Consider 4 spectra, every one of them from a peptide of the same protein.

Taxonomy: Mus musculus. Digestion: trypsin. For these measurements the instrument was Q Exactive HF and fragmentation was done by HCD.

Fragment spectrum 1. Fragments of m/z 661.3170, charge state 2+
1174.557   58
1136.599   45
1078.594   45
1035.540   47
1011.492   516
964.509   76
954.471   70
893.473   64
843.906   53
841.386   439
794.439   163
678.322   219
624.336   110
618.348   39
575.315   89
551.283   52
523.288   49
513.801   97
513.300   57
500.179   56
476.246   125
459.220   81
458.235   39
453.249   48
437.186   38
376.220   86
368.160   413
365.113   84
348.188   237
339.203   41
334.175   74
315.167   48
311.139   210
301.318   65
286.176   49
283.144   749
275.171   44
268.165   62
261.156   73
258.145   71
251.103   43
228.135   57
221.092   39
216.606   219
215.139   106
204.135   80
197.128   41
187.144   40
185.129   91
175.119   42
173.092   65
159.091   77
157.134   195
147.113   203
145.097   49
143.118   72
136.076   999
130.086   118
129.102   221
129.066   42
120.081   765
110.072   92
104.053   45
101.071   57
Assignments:
mz,ion
101.071,Imm-Q
120.081,Imm-F
129.102,y(1)-H2O+
130.086,y(1)-NH3+
136.076,Imm-Y
147.113,y(1)+
204.135,y(2)+
221.092,internal YG
228.135,internal VQ
261.156,y(3)+
283.144,a(2)+
311.139,b(2)+
315.167,internal VQS
334.175,internal YGL
348.188,y(4)+
368.160,b(3)+
437.186,internal GLYC
458.235,y(5)-H2O+
459.220,y(5)-NH3+
476.246,y(5)+
575.315,y(6)+
678.322,y(7)+
841.386,y(8)+
954.471,y(9)+
1011.492,y(10)+
1174.557,y(11)+
Candidates, best first: {"FYGLYCVQSGGK": 0.99}
Likely interfering peptide: AITAATLQFAEGK (2+), giving b(2)+ 185.129, b(3)+ 286.176, y(5)+ 551.283, y(8)+ 893.473, y(9)+ 964.509, y(10)+ 1035.540, y(11)+ 1136.599

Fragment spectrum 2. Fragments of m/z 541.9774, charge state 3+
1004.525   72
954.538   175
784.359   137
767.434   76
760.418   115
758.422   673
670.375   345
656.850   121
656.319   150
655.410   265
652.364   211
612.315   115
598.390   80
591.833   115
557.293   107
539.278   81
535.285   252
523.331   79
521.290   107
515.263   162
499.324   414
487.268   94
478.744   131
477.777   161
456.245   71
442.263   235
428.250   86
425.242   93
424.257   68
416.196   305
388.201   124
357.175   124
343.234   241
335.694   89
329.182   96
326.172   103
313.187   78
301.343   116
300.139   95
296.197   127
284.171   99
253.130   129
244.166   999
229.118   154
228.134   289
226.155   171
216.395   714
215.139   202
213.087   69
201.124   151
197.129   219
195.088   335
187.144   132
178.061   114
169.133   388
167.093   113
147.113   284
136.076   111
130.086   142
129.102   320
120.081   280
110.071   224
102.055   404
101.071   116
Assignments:
mz,ion
101.071,Imm-Q
102.055,Imm-E
129.102,y(1)-H2O+
130.086,y(1)-NH3+
147.113,y(1)+
187.144,a(2)+
197.129,b(2)-H2O+
201.124,internal TV
215.139,b(2)+
226.155,y(2)-H2O+
228.134,internal VQ
229.118,internal VE
244.166,y(2)+
296.197,b(3)-H2O+
300.139,internal PVC
313.187,internal GVGV
326.172,internal VEP
329.182,internal TVQ
343.234,y(3)+
357.175,internal QVE
424.257,b(4)-H2O+
425.242,b(4)-NH3+
428.250,internal TVQV
442.263,b(4)+
456.245,internal VQVE
477.777,y(10)++
499.324,y(5)+
523.331,b(5)-H2O+
591.833,y(12)++
598.390,y(6)+
652.364,b(6)-H2O+
655.410,y(7)+
670.375,b(6)+
758.422,y(8)+
767.434,b(7)+
954.538,y(10)+
Candidates, best first: {"ITVQVEPVCGVGVVPK": 0.99}

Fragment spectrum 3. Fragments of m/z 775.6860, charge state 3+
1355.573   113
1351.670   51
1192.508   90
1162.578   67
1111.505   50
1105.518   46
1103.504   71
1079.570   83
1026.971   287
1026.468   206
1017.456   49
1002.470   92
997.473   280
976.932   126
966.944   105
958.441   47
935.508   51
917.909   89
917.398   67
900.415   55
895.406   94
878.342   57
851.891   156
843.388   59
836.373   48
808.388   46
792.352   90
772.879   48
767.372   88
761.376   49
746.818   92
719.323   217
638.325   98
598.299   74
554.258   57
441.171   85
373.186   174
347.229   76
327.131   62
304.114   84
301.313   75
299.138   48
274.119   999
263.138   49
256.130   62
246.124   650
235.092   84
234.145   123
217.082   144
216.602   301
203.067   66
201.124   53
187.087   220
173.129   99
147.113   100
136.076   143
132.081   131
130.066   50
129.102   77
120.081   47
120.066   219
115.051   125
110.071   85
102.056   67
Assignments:
mz,ion
102.056,y(1)-H2O+
110.071,Imm-H
120.066,y(1)+
136.076,Imm-Y
203.067,internal SD
217.082,y(2)-H2O+
235.092,y(2)+
246.124,a(2)+
256.130,internal PAS
263.138,internal VY
274.119,b(2)+
304.114,y(3)-H2O+
373.186,b(3)+
598.299,internal PLHYS
746.818,y(14)++
772.879,b(13)++
843.388,y(16)-NH3++
851.891,y(16)++
878.342,y(9)+
895.406,y(17)++
900.415,b(16)-H2O++
976.932,y(18)++
1002.470,b(18)++
1017.456,y(19)-H2O++
1026.468,y(19)++
1026.971,y(19)++ isotope
1103.504,b(20)++
1192.508,y(12)+
1355.573,y(13)+
Candidates, best first: {"SWVYSPLHYSARPASDGESDT": 0.99}

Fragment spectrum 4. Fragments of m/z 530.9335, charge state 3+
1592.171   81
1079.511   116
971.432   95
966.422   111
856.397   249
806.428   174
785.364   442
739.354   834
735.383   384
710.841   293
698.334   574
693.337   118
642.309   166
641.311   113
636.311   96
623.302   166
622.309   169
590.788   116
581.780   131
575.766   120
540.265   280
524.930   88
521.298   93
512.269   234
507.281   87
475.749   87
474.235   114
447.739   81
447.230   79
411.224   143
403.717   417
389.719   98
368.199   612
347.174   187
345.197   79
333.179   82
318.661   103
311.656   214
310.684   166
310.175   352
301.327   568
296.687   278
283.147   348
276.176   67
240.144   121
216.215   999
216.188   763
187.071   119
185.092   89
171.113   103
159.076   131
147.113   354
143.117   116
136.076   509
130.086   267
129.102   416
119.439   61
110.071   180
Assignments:
mz,ion
110.071,Imm-H
129.102,y(1)-H2O+
130.086,y(1)-NH3+
136.076,Imm-Y
143.117,a(2)+
147.113,y(1)+
159.076,internal AS
171.113,b(2)+
187.071,internal DA
310.175,y(2)+
310.684,b(6)++
368.199,b(7)++
403.717,b(8)++
411.224,y(3)+
447.230,b(9)++
474.235,y(13)+++
475.749,b(10)++
512.269,y(4)+
521.298,b(5)+
524.930,parent-H2O+++
540.265,b(11)++
581.780,b(12)-H2O++
590.788,b(12)++
623.302,y(5)-H2O+
641.311,y(5)+
642.309,y(12)++
698.334,y(6)+
710.841,y(13)++
735.383,b(7)+
739.354,y(14)++
785.364,y(7)+
806.428,b(8)+
856.397,y(8)+
971.432,y(9)+
1079.511,b(11)+
Candidates, best first: {"LGHRGVDASGETTYK": 0.99}

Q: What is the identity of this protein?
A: Phosphatidylinositol 4-phosphate 5-kinase type-1 gamma (Pip5k1c, O70161).

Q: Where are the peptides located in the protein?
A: LGHRGVDASGETTYK (58-72), FYGLYCVQSGGK (220-231), ITVQVEPVCGVGVVPK (573-588), SWVYSPLHYSARPASDGESDT (641-661).

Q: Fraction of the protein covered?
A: The peptides cover 64 of the 661 residues, i.e. 10%.